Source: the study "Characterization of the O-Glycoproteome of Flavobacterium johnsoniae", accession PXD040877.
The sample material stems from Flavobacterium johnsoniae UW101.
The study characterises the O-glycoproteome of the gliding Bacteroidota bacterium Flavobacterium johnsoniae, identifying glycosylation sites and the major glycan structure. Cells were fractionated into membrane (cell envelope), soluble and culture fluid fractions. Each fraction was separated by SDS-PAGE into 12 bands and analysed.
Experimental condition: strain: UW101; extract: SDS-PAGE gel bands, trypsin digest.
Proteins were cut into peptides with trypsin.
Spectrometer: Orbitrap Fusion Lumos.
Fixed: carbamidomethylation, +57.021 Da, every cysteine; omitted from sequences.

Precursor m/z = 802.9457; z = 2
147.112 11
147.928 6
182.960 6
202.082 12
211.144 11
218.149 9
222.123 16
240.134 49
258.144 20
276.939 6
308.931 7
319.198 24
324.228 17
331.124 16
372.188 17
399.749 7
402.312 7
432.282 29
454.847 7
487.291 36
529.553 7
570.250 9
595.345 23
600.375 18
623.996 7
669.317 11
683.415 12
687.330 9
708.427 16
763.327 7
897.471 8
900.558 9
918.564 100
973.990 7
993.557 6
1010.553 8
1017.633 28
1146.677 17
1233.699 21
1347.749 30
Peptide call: no peptide assigned
Precursor neutral mass: 1603.877 Da